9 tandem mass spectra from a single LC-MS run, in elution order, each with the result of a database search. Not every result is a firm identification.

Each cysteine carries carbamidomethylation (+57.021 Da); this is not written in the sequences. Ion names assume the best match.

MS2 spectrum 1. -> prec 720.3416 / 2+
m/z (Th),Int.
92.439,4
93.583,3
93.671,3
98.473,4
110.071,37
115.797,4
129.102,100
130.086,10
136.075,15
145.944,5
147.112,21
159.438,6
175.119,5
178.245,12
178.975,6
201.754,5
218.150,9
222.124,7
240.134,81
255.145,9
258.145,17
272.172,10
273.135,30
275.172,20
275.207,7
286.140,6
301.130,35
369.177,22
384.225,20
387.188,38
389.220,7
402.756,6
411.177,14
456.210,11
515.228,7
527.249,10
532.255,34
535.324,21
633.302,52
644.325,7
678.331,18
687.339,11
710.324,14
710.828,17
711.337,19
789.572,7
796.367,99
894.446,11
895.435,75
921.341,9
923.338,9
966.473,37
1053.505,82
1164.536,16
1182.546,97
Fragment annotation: 175.119 (y1 +R) | 272.172 (y2 +P) | 532.255 (y4 +PM(diox)) | 633.302 (y5 +T) | 796.367 (y6 +Y) | 895.435 (y7 +V) | 966.473 (y8 +A) | 1053.505 (y9 +S) | 1182.546 (y10 +E) | 258.145 (b2 +EK) | 387.188 (b3 +E) | 644.325 (b6 +SAV) | 255.145 (y2-NH3) | 515.228 (y4-NH3) | 1164.536 (y10-H2O) | 240.134 (b2-H2O) | 369.177 (b3-H2O) | 456.210 (b4-H2O) | 711.337 (precursor-H2O(2+)) | 136.075 (immonium Y)
Rank 1: EKESAVYTPM(diox)PR
How sure: 85%
Other contenders: another sequence or form 15%
Mods: dioxidation on M10
Elemental formula: C61H98N16O22S
Bonds covered: 9 of 11

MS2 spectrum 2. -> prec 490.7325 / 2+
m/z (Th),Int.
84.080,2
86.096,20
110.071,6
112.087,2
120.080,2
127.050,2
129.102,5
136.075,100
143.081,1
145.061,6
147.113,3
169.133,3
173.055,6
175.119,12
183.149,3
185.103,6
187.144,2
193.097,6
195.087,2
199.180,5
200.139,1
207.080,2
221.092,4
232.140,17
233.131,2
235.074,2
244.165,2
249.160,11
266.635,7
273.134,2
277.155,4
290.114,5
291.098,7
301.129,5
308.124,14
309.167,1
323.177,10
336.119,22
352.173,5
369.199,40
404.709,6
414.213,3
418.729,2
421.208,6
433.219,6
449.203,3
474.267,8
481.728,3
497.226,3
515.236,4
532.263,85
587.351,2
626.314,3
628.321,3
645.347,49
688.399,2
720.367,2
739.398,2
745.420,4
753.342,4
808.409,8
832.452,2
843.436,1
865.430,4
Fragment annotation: 175.119 (y1 +R) | 232.140 (y2 +G) | 369.199 (y3 +H) | 532.263 (y4 +Y) | 266.635 (y4(2+)) | 645.347 (y5 +L) | 323.177 (y5(2+)) | 808.409 (y6 +Y) | 404.709 (y6(2+)) | 865.430 (y7 +G) | 433.219 (y7(2+)) | 173.055 (b2 +N(deam)G) | 336.119 (b3 +Y) | 449.203 (b4 +L) | 352.173 (y3-NH3) | 515.236 (y4-NH3) | 628.321 (y5-NH3) | 145.061 (a2) | 308.124 (a3) | 421.208 (a4) | 481.728 (precursor-H2O(2+)) | 193.097 (int(GY-CO)) | 195.087 (int(HG)) | 221.092 (int(GY)) | 249.160 (int(YL-CO)) | 273.134 (int(YH-CO)) | 277.155 (int(YL)) | 301.129 (int(YH)) | 414.213 (int(LYH)) | 86.096 (immonium L/I) | 110.071 (immonium H) | 112.087 (immonium R-NH3) | 136.075 (immonium Y)
Rank 1: N(deam)GYLYHGR
How sure: 99%
Mods: deamidation on N1
Elemental formula: C44H61N13O13
Bonds covered: 7 of 7
Source protein: Large ribosomal subunit protein uL18 (rplR, A0A2D3NDF7)

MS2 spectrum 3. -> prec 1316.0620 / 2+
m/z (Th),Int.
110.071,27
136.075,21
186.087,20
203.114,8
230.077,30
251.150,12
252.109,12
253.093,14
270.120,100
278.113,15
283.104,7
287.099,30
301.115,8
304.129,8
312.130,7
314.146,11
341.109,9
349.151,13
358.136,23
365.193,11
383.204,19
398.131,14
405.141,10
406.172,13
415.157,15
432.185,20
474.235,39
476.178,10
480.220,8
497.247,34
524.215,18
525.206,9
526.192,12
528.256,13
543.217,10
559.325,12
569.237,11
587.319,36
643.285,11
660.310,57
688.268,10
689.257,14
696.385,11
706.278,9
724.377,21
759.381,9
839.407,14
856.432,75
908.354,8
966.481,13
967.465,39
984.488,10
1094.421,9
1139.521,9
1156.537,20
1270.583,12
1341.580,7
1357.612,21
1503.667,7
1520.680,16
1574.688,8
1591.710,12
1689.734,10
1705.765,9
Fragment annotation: 270.120 (y2 +HN) | 383.204 (y3 +I) | 497.247 (y4 +N) | 660.310 (y5 +Y) | 759.381 (y6 +V) | 856.432 (y7 +P) | 984.488 (y8 +Q) | 1156.537 (y10 +GD) | 1270.583 (y11 +N) | 1357.612 (y12 +S) | 1520.680 (y13 +Y) | 1591.710 (y14 +A) | 1705.765 (y15 +N) | 230.077 (b2 +ND) | 287.099 (b3 +G) | 358.136 (b4 +A) | 415.157 (b5 +G) | 543.217 (b6 +Q) | 706.278 (b7 +Y) | 252.109 (y2-H2O) | 253.093 (y2-NH3) | 365.193 (y3-H2O) | 480.220 (y4-NH3) | 643.285 (y5-NH3) | 839.407 (y7-NH3) | 967.465 (y8-NH3) | 1139.521 (y10-NH3) | 1574.688 (y14-NH3) | 341.109 (b4-NH3) | 398.131 (b5-NH3) | 525.206 (b6-H2O) | 526.192 (b6-NH3) | 688.268 (b7-H2O) | 689.257 (b7-NH3) | 908.354 (b9-H2O) | 1094.421 (b11-NH3) | 186.087 (int(GQ)) | 251.150 (int(IH)) | 278.113 (int(YN)) | 301.115 (int(GDQ)) | 314.146 (int(GAGQ)) | 349.151 (int(GQY)) | 406.172 (int(GQYG)) | 474.235 (int(PVYN)) | 528.256 (int(YNIH)) | 587.319 (int(PVYNI)) | 724.377 (int(PVYNIH)) | 110.071 (immonium H) | 136.075 (immonium Y)
Rank 1: NDGAGQYGYNAYSNGDQPVYNIHN
How sure: 99%
Mods: none
Elemental formula: C113H155N33O41
Bonds covered: 19 of 23
Termini: one end was not made by the enzyme

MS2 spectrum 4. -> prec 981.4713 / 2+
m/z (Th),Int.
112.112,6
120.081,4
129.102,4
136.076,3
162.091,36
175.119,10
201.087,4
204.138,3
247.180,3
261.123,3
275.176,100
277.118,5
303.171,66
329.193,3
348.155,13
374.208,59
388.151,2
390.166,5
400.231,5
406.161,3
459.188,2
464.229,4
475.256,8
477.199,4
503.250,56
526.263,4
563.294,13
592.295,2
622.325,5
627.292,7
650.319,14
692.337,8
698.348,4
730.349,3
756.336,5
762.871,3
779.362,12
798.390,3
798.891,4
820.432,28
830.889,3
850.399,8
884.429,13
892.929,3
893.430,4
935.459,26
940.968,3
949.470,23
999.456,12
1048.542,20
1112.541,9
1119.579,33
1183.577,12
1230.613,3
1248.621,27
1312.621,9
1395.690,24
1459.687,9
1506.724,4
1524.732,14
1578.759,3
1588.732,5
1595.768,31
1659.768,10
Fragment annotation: 175.119 (y1 +R) | 464.229 (y4 +AAM(ox)) | 627.292 (y5 +Y) | 756.336 (y6 +E) | 884.429 (y7 +K) | 999.456 (y8 +D) | 1112.541 (y9 +L) | 1183.577 (y10 +A) | 592.295 (y10(2+)) | 1312.621 (y11 +E) | 1459.687 (y12 +F) | 730.349 (y12(2+)) | 1588.732 (y13 +E) | 1659.768 (y14 +A) | 303.171 (b2 +(+26)-IY) | 374.208 (b3 +A) | 503.250 (b4 +E) | 650.319 (b5 +F) | 779.362 (b6 +E) | 850.399 (b7 +A) | 329.193 (y3-CH4SO) | 400.231 (y4-CH4SO) | 563.294 (y5-CH4SO) | 692.337 (y6-CH4SO) | 820.432 (y7-CH4SO) | 935.459 (y8-CH4SO) | 1048.542 (y9-CH4SO) | 1119.579 (y10-CH4SO) | 1248.621 (y11-CH4SO) | 1395.690 (y12-CH4SO) | 698.348 (y12-CH4SO(2+)) | 1524.732 (y13-CH4SO) | 1595.768 (y14-CH4SO) | 112.112 (a1) | 275.176 (a2) | 475.256 (a4) | 622.325 (a5) | 949.470 (precursor-CH4SO(2+)) | 201.087 (int(AE)) | 277.118 (int(EF)) | 348.155 (int(AEF)) | 388.151 (int(EFE-H2O)) | 406.161 (int(EFE)) | 477.199 (int(AEFE)) | 120.081 (immonium F) | 136.076 (immonium Y)
Rank 1: (+26)-IYAEFEALDKEYAAM(ox)R
How sure: 90%
Mods: an acetaldehyde adduct on the N-terminus and oxidation on M15
Bonds covered: 12 of 15

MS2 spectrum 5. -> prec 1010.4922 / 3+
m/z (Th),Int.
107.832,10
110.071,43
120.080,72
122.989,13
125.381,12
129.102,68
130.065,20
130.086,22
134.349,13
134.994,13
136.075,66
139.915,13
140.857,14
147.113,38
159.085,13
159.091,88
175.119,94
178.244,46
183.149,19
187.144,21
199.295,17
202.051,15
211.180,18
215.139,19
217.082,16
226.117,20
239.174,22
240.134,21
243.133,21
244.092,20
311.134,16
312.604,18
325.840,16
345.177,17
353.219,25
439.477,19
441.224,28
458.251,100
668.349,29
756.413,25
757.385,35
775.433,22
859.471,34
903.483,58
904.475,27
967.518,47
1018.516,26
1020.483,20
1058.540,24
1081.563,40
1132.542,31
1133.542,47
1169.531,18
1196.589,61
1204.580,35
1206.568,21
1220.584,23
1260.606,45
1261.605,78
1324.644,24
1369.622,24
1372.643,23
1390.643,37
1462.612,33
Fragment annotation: 175.119 (y1 +R) | 458.251 (y3 +PW) | 756.413 (y6 +GQL) | 903.483 (y7 +F) | 1018.516 (y8 +D) | 1133.542 (y9 +N(deam)) | 1204.580 (y10 +A) | 1261.605 (y11 +G) | 1390.643 (y12 +E) | 217.082 (b2 +TD) | 757.385 (b7) | 967.518 (b9 +PI) | 1081.563 (b10 +N) | 1196.589 (b11 +D) | 1324.644 (b12 +Q) | 441.224 (y3-NH3) | 1372.643 (y12-H2O) | 187.144 (int(TL-CO)) | 215.139 (int(TL)) | 243.133 (int(LE)) | 244.092 (int(DQ)) | 120.080 (immonium F) | 159.091 (immonium W)
Rank 1: TDGLVRDPINDQTTLEGAN(deam)DFGQLPWR
How sure: 98%
Mods: deamidation on N19
Elemental formula: C131H201N37O46
Bonds covered: 15 of 26

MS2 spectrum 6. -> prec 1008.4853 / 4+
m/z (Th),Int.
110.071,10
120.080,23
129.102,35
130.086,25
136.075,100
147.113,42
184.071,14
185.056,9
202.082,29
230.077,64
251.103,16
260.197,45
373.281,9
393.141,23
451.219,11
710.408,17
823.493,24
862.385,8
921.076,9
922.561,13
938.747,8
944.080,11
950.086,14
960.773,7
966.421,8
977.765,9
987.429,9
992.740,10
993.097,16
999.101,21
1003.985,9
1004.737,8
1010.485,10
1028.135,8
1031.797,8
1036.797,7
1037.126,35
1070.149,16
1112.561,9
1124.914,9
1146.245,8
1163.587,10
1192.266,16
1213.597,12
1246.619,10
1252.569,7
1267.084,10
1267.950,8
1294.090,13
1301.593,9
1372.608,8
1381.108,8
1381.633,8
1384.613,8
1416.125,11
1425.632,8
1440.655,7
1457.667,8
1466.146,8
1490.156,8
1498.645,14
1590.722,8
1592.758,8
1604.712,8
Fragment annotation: 147.113 (y1 +K) | 260.197 (y2 +I) | 373.281 (y3 +I) | 710.408 (y6 +SSY) | 823.493 (y7 +L) | 922.561 (y8 +V) | 230.077 (b2 +ND) | 393.141 (b3 +Y) | 129.102 (y1-H2O) | 130.086 (y1-NH3) | 202.082 (a2) | 251.103 (int(YS)) | 451.219 (int(LSSY)) | 110.071 (immonium H) | 120.080 (immonium F) | 136.075 (immonium Y)
Rank 1: NDYSDTHFNQRPFEEDRNSFLFSM(ox)LVLSSYIIK selected as M+2
How sure: 75%
Other contenders: another sequence or form 25%

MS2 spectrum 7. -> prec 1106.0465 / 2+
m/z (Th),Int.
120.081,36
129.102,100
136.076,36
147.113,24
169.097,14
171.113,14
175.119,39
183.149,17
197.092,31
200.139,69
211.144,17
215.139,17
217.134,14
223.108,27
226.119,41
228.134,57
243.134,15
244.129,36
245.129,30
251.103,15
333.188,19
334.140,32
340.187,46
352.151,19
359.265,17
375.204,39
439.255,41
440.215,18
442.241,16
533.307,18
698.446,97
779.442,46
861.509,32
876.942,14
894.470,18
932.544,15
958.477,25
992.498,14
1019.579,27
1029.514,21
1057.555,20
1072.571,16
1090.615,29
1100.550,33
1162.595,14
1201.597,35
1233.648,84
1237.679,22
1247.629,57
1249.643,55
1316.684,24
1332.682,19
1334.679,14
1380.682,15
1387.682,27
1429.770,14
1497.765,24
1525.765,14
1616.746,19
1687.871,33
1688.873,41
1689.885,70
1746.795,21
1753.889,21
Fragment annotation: 147.113 (y1 +K) | 359.265 (y3 +VL) | 698.446 (y6 +PLE) | 861.509 (y7 +Y) | 932.544 (y8 +A) | 1019.579 (y9 +S) | 1090.615 (y10 +A) | 1237.679 (y11 +F) | 1525.765 (y13 +CQ) | 228.134 (b2 +NI) | 375.204 (b3 +F) | 129.102 (y1-H2O) | 200.139 (a2) | 340.187 (int(PLE)) | 439.255 (int(PLEV)) | 120.081 (immonium F) | 136.076 (immonium Y)
Rank 1: NIFYM(ox)CQFASAYPLEVLK selected as M+1
How sure: 90%
Mods: oxidation on M5
Elemental formula: C103H152N22O28S2
Bonds covered: 11 of 17

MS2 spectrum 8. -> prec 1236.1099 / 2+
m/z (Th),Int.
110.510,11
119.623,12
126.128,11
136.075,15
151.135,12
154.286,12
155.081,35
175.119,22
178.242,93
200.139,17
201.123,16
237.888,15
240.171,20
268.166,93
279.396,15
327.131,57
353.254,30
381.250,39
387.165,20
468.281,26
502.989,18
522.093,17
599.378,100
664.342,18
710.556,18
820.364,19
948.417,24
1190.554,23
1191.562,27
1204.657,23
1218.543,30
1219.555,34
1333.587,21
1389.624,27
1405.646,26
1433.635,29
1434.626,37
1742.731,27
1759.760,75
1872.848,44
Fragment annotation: 599.378 (y6) | 387.165 (b3 +RDD) | 820.364 (b7) | 948.417 (b8 +Q) | 1218.543 (b11 +NGV) | 1433.635 (b13 +NT) | 1759.760 (b16 +PND) | 1872.848 (b17 +L) | 201.123 (y2-H2O) | 1742.731 (b16-NH3) | 1190.554 (a11) | 1405.646 (a13) | 268.166 (int(LPG)) | 327.131 (int(PND)) | 381.250 (int(LPGL)) | 468.281 (int(PGLLS)) | 1191.562 (a11 13C) | 1219.555 (b11 13C) | 1434.626 (b13 13C)
Rank 1: RDDTGQFQNGVNTPNDLPGLLSL
How sure: 90%
Mods: none
Elemental formula: C105H167N31O38
Bonds covered: 7 of 22
Termini: one end was not made by the enzyme

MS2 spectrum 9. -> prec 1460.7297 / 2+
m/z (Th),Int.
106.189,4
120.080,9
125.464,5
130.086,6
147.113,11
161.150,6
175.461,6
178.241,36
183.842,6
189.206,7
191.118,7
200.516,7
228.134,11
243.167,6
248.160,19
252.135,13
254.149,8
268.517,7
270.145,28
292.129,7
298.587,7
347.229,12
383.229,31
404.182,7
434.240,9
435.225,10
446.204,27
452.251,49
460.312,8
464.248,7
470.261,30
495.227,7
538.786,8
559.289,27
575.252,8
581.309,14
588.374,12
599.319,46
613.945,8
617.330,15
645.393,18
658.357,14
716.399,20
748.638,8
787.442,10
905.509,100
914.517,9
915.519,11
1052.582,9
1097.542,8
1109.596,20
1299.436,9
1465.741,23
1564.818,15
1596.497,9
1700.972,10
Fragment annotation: 147.113 (y1 +K) | 248.160 (y2 +T) | 347.229 (y3 +V) | 460.312 (y4 +I) | 588.374 (y5 +Q) | 645.393 (y6 +G) | 905.509 (y8 +PY) | 1052.582 (y9 +F) | 1109.596 (y10 +G) | 1465.741 (y13 +NQN) | 1564.818 (y14 +V) | 270.145 (b2 +(ac)-LN) | 383.229 (b3 +L) | 470.261 (b4 +S) | 617.330 (b5 +F) | 716.399 (b6 +V) | 787.442 (b7 +A) | 130.086 (y1-NH3) | 252.135 (b2-H2O) | 452.251 (b4-H2O) | 599.319 (b5-H2O) | 228.134 (int(NL)) | 292.129 (int(YQ)) | 446.204 (int(PYGQ)) | 559.289 (int(PYGQI)) | 658.357 (int(PYGQIV)) | 120.080 (immonium F)
Rank 1: (ac)-LNLSFVADYQYVNQNGFPYGQIVTK
How sure: 90%
Mods: acetylation on the N-terminus
Elemental formula: C136H198N32O40
Bonds covered: 17 of 24

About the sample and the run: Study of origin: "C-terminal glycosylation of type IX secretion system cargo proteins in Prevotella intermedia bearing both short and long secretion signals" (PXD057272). Sample from Prevotella intermedia ATCC 25611 = DSM 20706. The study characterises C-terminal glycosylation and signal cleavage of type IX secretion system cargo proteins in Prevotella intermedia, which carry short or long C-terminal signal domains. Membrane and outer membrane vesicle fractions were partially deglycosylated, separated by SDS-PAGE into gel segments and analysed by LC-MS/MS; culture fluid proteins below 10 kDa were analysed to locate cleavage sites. Experimental condition: strain: ATCC 25611; medium: brain-heart infusion and tryptic soy broth with hemin, vitamin K and cysteine; time: 24 h growth. Enzyme: trypsin. Run on Orbitrap Fusion Lumos.